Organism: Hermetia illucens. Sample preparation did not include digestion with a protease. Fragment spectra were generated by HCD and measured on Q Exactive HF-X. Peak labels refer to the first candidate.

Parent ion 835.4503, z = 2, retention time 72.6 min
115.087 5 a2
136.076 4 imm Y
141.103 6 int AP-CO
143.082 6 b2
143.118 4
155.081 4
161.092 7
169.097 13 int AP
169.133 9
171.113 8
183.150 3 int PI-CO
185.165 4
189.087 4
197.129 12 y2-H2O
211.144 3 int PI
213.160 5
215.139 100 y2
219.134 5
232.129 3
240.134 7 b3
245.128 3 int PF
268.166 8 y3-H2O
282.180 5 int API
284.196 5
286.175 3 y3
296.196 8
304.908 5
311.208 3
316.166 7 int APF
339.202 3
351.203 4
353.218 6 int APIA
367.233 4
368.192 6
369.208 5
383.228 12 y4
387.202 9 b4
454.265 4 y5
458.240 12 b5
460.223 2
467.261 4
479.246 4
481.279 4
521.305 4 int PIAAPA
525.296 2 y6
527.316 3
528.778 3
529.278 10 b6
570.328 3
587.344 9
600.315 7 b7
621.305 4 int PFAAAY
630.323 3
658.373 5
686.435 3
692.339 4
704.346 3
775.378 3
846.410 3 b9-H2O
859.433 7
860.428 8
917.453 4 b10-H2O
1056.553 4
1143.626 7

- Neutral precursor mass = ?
  In daltons, 1668.886, from (m/z − 1.00728) × 2.

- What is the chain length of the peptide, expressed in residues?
  18 amino acid residues.

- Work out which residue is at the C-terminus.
  V (valine).

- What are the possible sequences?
  AAPFAAAYTAPIAAPAPV (almost certain)

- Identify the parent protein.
  Cuticle protein 16.5 (HERILL_LOCUS5705, A0A7R8UL81), residues 109 to 126 (other genes whose proteins hold it: 2).

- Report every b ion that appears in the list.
  b2, b3, b4, b5, b6 and b7.

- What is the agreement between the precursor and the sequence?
  Computed m/z 835.4510, giving -0.9 ppm error.

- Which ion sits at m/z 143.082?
  Peak at m/z 143.082, assigned b2: the first 2 residues (AA), charge 1+.